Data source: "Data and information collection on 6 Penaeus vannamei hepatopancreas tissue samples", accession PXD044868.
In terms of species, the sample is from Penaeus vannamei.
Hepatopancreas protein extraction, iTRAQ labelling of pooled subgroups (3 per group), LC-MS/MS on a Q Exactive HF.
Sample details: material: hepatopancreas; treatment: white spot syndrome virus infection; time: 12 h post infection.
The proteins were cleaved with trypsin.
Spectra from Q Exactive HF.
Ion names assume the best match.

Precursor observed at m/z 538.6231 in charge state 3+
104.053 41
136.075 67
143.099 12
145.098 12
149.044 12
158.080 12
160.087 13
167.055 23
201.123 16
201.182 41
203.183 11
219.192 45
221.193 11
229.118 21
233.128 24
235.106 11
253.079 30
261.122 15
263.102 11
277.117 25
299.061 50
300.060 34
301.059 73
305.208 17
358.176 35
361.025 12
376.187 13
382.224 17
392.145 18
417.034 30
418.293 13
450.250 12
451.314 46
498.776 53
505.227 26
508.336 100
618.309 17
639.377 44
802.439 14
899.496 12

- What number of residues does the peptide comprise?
  11 residues in total.

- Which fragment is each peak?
    451.31 y1 +K[+304.2054]
  508.34 y2 +G
  639.38 y3 +M
  802.44 y4 +Y
  899.50 y5 +P
  450.25 y5++
  498.78 y6++ +P
  229.12 b2 +LD
  376.19 b3 +F
  505.23 b4 +E
  618.31 b5 +I
  358.18 b3-H2O
  201.12 a2
  233.13 int. PY-CO
  235.11 int. DF-CO
  261.12 int. PY
  263.10 int. DF
  277.12 int. FE
  392.15 int. DFE
  104.05 Imm-M
  136.08 Imm-Y

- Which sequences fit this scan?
  1) LDFEIPPYMGK[+304.2054] (99%)

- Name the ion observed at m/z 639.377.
  The peak at m/z 639.377 belongs to y3, i.e. the last 3 residues (MGK), charge 1+.